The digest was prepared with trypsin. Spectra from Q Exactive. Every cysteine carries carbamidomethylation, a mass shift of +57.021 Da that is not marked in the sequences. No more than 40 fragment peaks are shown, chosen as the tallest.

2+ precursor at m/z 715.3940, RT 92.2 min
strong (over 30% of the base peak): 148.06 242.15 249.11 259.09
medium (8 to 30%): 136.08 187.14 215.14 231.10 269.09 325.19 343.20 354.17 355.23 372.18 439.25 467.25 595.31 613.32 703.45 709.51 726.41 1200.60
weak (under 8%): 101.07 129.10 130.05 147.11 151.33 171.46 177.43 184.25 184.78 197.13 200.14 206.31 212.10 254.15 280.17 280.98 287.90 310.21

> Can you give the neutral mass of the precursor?
1428.773 Da = 2 × (m/z − 1.00728).

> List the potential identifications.
EEILQILQTITE
Probability: 0.99

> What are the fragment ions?
101.07 → imm. Q
130.05 → y1-H2O
148.06 → y1
187.14 → int(TI-CO)
197.13 → int(TI-H2O)
215.14 → int(TI)
231.10 → a2
242.15 → int(LQ)
249.11 → y2
259.09 → b2
325.19 → int(LQT-H2O)
343.20 → int(LQT)
354.17 → b3-H2O
355.23 → int(ILQ)
372.18 → b3
467.25 → b4-H2O
595.31 → b5-H2O
613.32 → b5
726.41 → b6

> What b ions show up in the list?
b2, b3, b5 and b6.